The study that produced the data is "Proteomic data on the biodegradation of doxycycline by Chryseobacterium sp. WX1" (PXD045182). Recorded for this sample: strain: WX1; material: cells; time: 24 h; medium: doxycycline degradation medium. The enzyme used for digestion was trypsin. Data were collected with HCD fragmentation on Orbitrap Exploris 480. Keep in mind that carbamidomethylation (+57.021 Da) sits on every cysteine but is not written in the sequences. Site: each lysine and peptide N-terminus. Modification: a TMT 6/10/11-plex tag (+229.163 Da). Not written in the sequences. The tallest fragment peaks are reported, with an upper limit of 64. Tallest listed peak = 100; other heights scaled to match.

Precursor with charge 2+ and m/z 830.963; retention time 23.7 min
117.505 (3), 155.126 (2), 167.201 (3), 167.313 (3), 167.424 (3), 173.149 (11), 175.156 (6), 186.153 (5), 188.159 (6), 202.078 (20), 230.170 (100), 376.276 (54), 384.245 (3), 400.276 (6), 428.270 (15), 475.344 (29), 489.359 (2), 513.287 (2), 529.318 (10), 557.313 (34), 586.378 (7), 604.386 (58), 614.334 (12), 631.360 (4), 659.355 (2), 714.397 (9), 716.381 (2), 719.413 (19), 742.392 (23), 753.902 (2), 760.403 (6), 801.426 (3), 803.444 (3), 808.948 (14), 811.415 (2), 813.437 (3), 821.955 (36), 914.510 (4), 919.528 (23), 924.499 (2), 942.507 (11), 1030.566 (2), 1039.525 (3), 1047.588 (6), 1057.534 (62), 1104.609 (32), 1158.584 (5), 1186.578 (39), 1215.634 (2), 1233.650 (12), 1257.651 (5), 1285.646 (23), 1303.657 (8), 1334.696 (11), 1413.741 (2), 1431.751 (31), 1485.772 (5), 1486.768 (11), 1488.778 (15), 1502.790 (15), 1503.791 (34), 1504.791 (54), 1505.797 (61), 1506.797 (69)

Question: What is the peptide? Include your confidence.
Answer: PTEGQSLDEVK (0.99)

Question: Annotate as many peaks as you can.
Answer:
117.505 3 ?
155.126 2 ?
167.201 3 ?
167.313 3 ?
167.424 3 ?
173.149 11 ?
175.156 6 ?
186.153 5 ?
188.159 6 ?
202.078 20 ?
230.170 100 whole tag
376.276 54 y_1
384.245 3 ?
400.276 6 a_2
428.270 15 b_2
475.344 29 y_2
489.359 2 ?
513.287 2 ?
529.318 10 a_3
557.313 34 b_3
586.378 7 y_3-H2O
604.386 58 y_3
614.334 12 b_4
631.360 4 ?
659.355 2 ?
714.397 9 a_5
716.381 2 ?
719.413 19 y_4
742.392 23 b_5
753.902 2 ?
760.403 6 ?
801.426 3 ?
803.444 3 ?
808.948 14 ?
811.415 2 b_6-H2O
813.437 3 ?
821.955 36 precursor-H2O 2+
914.510 4 a_7
919.528 23 y_6
924.499 2 b_7-H2O
942.507 11 b_7
1030.566 2 y_7-NH3
1039.525 3 b_8-H2O
1047.588 6 y_7
1057.534 62 b_8
1104.609 32 y_8
1158.584 5 a_9
1186.578 39 b_9
1215.634 2 y_9-H2O
1233.650 12 y_9
1257.651 5 a_10
1285.646 23 b_10
1303.657 8 ?
1334.696 11 y_10
1413.741 2 ?
1431.751 31 ?
1485.772 5 ?
1486.768 11 ?
1488.778 15 ?
1502.790 15 ?
1503.791 34 ?
1504.791 54 ?
1505.797 61 ?
1506.797 69 ?

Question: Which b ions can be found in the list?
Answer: b2, b3, b4, b5, b7, b8, b9 and b10.

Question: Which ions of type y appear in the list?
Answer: y1, y2, y3, y4, y6, y7, y8, y9 and y10.

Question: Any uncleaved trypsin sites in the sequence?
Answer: None.